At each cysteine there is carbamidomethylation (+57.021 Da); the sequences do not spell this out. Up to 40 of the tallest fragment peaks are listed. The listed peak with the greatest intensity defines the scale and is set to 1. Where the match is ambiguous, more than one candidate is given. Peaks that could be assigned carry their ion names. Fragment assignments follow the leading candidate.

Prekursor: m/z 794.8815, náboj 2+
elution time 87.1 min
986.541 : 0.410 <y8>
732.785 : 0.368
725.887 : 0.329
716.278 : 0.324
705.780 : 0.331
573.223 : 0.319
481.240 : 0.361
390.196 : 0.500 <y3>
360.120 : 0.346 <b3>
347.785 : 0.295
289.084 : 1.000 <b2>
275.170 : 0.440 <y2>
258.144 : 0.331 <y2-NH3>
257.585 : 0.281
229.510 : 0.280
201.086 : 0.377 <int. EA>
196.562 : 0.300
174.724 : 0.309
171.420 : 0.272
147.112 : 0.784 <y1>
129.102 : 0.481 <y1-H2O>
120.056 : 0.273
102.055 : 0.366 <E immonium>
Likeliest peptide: (+27.99)-MEAENLEQLIDQK (85%)
PTMs: formylation on the N-terminus
Monoisotopic mass: 1587.7450 Da
Precursor error: +2.1 ppm
Explained intensity: 55%
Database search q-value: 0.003

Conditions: The sample comes from Homo sapiens. Sample details: strain: VCaP; material: prostate cancer cell line. Protease for the digest: trypsin. The instrument was Q Exactive Plus, and the fragmentation method was HCD.